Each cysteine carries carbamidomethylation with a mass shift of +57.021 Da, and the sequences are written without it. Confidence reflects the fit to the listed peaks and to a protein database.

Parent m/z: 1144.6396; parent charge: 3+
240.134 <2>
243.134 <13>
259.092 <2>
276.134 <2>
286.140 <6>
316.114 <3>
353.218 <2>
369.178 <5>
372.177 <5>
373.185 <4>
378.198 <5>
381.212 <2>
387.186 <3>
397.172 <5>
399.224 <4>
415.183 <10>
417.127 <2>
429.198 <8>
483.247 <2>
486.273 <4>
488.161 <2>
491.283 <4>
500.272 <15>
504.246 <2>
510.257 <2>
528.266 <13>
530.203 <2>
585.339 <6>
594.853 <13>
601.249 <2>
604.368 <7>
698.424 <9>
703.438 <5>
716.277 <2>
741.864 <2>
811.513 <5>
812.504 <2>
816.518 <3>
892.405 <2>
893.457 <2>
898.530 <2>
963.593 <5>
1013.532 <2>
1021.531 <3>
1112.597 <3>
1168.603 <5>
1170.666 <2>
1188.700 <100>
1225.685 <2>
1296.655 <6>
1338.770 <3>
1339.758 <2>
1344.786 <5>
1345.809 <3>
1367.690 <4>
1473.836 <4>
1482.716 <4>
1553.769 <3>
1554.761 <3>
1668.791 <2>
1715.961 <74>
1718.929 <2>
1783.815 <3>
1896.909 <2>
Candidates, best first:
1. (+42.01)-YVSRNIFKRPLGSRIEEGVPQFLVLISSGK, 90%
Mods: acetylation on the N-terminus
Chemical formula: C157H255N43O43
Calculated monoisotopic mass: 3430.9089 Da
Source protein: Collagen alpha-3(VI) chain (COL6A3, P12111)
Species: Homo sapiens
Neutral mass: 3430.897 Da
Residues whose order the peaks leave open: Y1-G12, S13-R14, I15-E17, G18-V19, P20-Q21, S27-K30
Annotated peaks:
378.20: y4
491.28: y5
604.37: y6
703.44: y7
816.52: y8
963.59: y9
1188.70: y11
594.85: y11^2
1344.79: y13
1715.96: y16
1473.84: b12
243.13: IE internal
259.09: EE internal
276.13: QF internal
286.14: EGV internal
316.11: EEG internal
372.18: IEE internal
373.19: PQF internal
415.18: EEGV internal
429.20: IEEG internal
486.27: PQFL internal
585.34: PQFLV internal
698.42: PQFLVL internal

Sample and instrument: The sample is from Homo sapiens. The spectra were recorded with HCD fragmentation.